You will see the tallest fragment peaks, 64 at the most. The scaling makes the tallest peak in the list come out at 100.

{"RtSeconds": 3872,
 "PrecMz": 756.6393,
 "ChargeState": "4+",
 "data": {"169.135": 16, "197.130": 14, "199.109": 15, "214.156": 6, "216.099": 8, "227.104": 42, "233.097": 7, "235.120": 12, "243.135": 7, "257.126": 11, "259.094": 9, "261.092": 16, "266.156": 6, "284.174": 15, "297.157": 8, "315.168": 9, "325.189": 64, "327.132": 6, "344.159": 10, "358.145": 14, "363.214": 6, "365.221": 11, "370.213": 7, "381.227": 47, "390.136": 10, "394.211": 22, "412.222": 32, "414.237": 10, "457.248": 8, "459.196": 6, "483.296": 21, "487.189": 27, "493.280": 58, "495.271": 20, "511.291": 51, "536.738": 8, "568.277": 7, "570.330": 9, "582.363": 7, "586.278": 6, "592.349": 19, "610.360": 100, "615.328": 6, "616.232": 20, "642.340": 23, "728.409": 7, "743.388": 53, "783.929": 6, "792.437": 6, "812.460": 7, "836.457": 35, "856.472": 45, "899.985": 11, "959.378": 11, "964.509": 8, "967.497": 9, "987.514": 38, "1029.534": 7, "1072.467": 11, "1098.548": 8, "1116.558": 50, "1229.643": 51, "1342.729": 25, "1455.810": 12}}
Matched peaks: a(2) 169.14; b(2) 197.13; int PE-28 199.11; int QS 216.10; int PE 227.10; int EM-28 233.10; int PH 235.12; int LE 243.14; int GAQ 257.13; int EE 259.09; int EM 261.09; y(2) 284.17; int VQS-18 297.16; int VQS 315.17; b(3) 325.19; int SGAQ 344.16; int PEM 358.15; y(3)-18 363.21; int GAQL 370.21; y(3) 381.23; int EME 390.14; b(4)-18 394.21; b(4) 412.22; int VQSV 414.24; a(5) 483.30; int PEME 487.19; b(5)-18 493.28; y(4) 495.27; b(5) 511.29; a(6) 582.36; b(6)-18 592.35; b(6) 610.36; y(10)^2 615.33; int PEMEE 616.23; y(5) 642.34; y(12)^2 728.41; y(6) 743.39; y(13)-17^2 783.93; y(13)^2 792.44; b(8) 836.46; y(7) 856.47; y(16)^2 899.99; y(17)^2 964.51; b(9) 967.50; y(8) 987.51; y(9)-18 1098.55; y(9) 1116.56; y(10) 1229.64; y(11) 1342.73; y(12) 1455.81
First choice: PVQSVVPEMEESGAQLLLEMLTFNPHK
Match confidence: 0.99
Competing matches: n/a
Modifications: none; Theoretical neutral mass: 3022.5144 Da; Cleavages seen: 21 of 26; From protein: Cyclin-dependent kinase 4 (CDK4, P11802); Position in protein: 256-282; Species: Homo sapiens

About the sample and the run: Sample organism: Homo sapiens. Digestion of the proteins employed trypsin. Precursor fragmentation: HCD.